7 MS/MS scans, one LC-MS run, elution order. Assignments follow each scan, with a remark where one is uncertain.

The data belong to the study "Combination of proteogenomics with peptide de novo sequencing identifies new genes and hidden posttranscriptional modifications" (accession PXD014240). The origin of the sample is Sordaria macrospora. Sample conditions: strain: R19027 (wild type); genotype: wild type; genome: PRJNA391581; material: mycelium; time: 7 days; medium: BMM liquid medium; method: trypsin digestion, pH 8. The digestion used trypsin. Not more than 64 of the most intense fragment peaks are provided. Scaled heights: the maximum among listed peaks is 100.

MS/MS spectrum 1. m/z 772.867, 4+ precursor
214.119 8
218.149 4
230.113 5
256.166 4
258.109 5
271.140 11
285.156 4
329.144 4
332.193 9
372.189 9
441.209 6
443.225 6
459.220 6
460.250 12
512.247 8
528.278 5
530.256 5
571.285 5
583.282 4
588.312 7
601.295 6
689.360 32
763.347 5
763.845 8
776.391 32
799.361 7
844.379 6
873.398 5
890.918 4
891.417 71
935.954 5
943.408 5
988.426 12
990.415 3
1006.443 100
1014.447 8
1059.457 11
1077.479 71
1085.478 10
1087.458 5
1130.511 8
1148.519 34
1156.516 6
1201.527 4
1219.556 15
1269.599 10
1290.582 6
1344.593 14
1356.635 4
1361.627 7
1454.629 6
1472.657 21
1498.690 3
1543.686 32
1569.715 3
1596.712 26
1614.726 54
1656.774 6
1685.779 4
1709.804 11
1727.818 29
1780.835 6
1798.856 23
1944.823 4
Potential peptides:
#1 AAQTSAADQDQKEQAAIAAAAADN[Deamidated]STQQNAK	99%
Peaks accounted for: AAA internal = 214.119; y2 = 218.149; QT internal = 230.113; AAI internal = 256.166; EQ internal = 258.109; b3 = 271.140; AAAA internal = 285.156; EQA internal = 329.144; y3 = 332.193; b4 = 372.189; b5-H2O = 441.209; y4-NH3 = 443.225; b5 = 459.220; y4 = 460.250; b6-H2O = 512.247; b6 = 530.256; y5-NH3 = 571.285; b7-H2O = 583.282; y5 = 588.312; b7 = 601.295; y6 = 689.360; b15-H2O++ = 763.347; b15-NH3++ = 763.845; y7 = 776.391; b16-NH3++ = 799.361; b9 = 844.379; y8-H2O = 873.398; b18-H2O++ = 890.918; y8 = 891.417; y9-H2O = 988.426; y9 = 1006.443; y10-H2O = 1059.457; y10 = 1077.479; b11 = 1087.458; y11-H2O = 1130.511; y11 = 1148.519; y12 = 1219.556; y13 = 1290.582; b13 = 1344.593; y14 = 1361.627; b14 = 1472.657; b15 = 1543.686; b16-H2O = 1596.712; b16 = 1614.726; b17-H2O = 1709.804; b17 = 1727.818; b18-H2O = 1780.835; b18 = 1798.856

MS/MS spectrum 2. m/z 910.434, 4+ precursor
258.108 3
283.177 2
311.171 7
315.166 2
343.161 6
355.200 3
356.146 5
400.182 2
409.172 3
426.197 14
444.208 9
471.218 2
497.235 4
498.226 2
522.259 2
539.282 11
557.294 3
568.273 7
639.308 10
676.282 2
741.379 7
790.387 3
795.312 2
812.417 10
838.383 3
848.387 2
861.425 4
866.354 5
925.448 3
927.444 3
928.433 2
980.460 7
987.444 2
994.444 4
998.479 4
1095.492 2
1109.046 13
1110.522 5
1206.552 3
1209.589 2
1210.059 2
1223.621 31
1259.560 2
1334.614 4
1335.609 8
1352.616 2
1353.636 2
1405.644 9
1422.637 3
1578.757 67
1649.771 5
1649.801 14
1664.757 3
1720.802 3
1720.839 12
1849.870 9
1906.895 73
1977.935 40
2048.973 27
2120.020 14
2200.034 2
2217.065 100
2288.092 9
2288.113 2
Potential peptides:
#1 DNLTLW[Trp->Kynurenin]TSSEAEAPAAAGEAAPEEPKADAPAAEEPK	80%
Peaks accounted for: AGE internal = 258.108; APAA internal = 311.171; a3 = 315.166; b3 = 343.161; y3-H2O = 355.200; PEE internal = 356.146; b4-H2O = 426.197; b4 = 444.208; PAAAGE internal = 497.235; b5-H2O = 539.282; b5 = 557.294; y7 = 741.379; y8 = 812.417; y18++ = 925.448; y9 = 927.444; y10-H2O = 980.460; y10 = 998.479; y23++ = 1109.046; y12 = 1223.621; y28++ = 1352.616; b28-NH3++ = 1405.644; b13 = 1422.637; y15 = 1578.757; y16 = 1649.801; y17 = 1720.839; y18 = 1849.870; y19 = 1906.895; y20 = 1977.935; y21 = 2048.973; y22 = 2120.020; y23-NH3 = 2200.034; y23 = 2217.065; y24 = 2288.113

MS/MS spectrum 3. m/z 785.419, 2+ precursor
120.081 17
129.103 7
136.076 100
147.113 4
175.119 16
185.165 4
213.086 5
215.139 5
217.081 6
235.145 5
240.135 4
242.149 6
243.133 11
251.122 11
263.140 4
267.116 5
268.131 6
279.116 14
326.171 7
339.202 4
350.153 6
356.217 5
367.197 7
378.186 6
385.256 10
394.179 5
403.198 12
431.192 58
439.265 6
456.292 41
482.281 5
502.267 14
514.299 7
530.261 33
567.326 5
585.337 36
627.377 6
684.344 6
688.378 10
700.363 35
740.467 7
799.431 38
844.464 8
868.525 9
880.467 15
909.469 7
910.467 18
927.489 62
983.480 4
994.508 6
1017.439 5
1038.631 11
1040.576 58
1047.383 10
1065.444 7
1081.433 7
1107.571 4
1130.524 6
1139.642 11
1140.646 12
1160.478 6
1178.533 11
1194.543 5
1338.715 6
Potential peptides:
#1 N[Ammonia-loss]GIYVIQVDEPALR	70%
Peaks accounted for: imm(Y) = 136.076; y1 = 175.119; YV-CO internal = 235.145; a3 = 240.135; IQ internal = 242.149; YV internal = 263.140; b3 = 268.131; a4 = 403.198; b4 = 431.192; y4-NH3 = 439.265; y4 = 456.292; a5 = 502.267; b5 = 530.261; y5-H2O = 567.326; y5 = 585.337; y6 = 700.363; y7 = 799.431; y8-NH3 = 910.467; y8 = 927.489; y9 = 1040.576; y10 = 1139.642; y10 13C = 1140.646

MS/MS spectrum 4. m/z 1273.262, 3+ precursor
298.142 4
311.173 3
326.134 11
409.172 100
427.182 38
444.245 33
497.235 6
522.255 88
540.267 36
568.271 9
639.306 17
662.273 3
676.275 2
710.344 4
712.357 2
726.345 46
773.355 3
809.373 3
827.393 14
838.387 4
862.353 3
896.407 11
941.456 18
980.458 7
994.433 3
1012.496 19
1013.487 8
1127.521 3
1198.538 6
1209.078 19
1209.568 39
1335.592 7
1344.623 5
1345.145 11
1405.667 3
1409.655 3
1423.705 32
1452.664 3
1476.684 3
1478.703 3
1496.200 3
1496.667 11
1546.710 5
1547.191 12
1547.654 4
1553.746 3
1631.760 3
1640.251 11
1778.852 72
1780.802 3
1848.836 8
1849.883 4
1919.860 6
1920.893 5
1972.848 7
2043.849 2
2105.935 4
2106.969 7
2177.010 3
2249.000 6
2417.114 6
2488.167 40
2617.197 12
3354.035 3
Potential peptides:
#1 DN[Ammonia-loss]LTLWTSSEAEAPAAAGEAAPEEPKADAPAAEEPKAE	70%
Peaks accounted for: a3 = 298.142; APAA internal = 311.173; b3 = 326.134; b4-H2O = 409.172; b4 = 427.182; y4 = 444.245; PAAAGE internal = 497.235; b5-H2O = 522.255; b5 = 540.267; y14++ = 712.357; b6 = 726.345; b7-H2O = 809.373; b7 = 827.393; b8-H2O = 896.407; y9 = 941.456; y10 = 1012.496; y11 = 1127.521; y25++ = 1209.078; y28++ = 1344.623; y14 = 1423.705; y30++ = 1452.664; y31++ = 1496.200; y32++ = 1546.710; y17 = 1778.852; y18 = 1849.883; y19 = 1920.893; y21 = 2106.969; b23-NH3 = 2249.000; y25 = 2417.114; y26 = 2488.167; y27 = 2617.197

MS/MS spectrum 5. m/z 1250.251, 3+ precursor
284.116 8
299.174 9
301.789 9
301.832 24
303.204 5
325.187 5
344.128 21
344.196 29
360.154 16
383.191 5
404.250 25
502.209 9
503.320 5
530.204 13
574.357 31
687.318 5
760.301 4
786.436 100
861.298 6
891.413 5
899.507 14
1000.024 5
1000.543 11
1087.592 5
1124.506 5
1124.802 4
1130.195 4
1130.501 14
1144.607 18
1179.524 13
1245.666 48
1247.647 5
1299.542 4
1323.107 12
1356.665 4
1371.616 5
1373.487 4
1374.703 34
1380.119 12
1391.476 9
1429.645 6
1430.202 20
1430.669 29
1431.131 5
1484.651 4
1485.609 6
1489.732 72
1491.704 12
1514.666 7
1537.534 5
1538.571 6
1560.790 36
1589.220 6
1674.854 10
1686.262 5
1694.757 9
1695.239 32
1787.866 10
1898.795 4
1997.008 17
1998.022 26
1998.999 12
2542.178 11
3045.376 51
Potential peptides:
#1 ITFPDMWTNTC[Carbamidomethyl]C[Carbamidomethyl]SHPLNLAN[Deamidated]ETGSTLPDAVTGVK	90%
Peaks accounted for: y3 = 303.204; PLN internal = 325.187; PDM internal = 344.128; b3-H2O = 344.196; FPD internal = 360.154; PDAV internal = 383.191; y4 = 404.250; y5 = 503.320; PDMW internal = 530.204; y6 = 574.357; b6-H2O = 687.318; y8 = 786.436; b7 = 891.413; y9 = 899.507; y11 = 1087.592; b19++ = 1130.501; y12 = 1144.607; b20-NH3++ = 1179.524; y13 = 1245.666; y14 = 1374.703; y27++ = 1429.645; y15 = 1489.732; y16 = 1560.790; y18 = 1787.866; y20 = 1998.022; y24 = 2542.178

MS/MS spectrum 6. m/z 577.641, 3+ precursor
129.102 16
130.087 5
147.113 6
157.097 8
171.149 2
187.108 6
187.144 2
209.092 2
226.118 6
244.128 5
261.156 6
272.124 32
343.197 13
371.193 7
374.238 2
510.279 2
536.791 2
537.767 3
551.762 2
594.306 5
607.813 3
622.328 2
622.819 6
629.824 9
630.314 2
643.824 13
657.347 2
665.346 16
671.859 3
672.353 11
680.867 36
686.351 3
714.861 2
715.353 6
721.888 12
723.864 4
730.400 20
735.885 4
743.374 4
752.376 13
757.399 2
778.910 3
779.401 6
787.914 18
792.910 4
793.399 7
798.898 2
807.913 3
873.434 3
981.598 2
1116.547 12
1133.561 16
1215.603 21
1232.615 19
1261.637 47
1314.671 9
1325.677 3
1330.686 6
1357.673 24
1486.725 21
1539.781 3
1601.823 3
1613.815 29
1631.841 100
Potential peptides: unassigned

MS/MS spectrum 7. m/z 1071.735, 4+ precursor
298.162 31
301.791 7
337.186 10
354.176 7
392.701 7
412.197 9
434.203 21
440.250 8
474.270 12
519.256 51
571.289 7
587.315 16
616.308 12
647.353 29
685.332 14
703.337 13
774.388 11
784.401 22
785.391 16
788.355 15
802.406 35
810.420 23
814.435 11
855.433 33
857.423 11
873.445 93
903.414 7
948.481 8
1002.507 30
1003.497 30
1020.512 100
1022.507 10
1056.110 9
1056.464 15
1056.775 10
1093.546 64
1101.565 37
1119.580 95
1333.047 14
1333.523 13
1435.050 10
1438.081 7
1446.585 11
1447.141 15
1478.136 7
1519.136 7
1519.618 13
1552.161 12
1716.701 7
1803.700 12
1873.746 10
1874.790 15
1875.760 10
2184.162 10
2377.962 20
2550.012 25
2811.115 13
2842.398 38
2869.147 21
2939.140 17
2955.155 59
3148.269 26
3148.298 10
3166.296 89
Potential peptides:
#1 VGYNPATVAFVPISGFNGDNM[Oxidation]LEASTNC[Glutathione]PWYKGWEK	40%
Peaks accounted for: b4 = 434.203; PATVA internal = 440.250; y4 = 519.256; PATVAF internal = 587.315; PISGFN internal = 616.308; y5 = 647.353; b7-H2O = 685.332; b7 = 703.337; b8-H2O = 784.401; b8-NH3 = 785.391; b8 = 802.406; y6 = 810.420; b9-H2O = 855.433; b9 = 873.445; b10-H2O = 1002.507; b10-NH3 = 1003.497; b10 = 1020.512; y8 = 1093.546; b11-H2O = 1101.565; b11 = 1119.580; y11 = 1716.701; y13 = 1874.790; y17 = 2377.962; y19 = 2550.012; y21 = 2811.115; y23 = 2955.155; y25-NH3 = 3148.298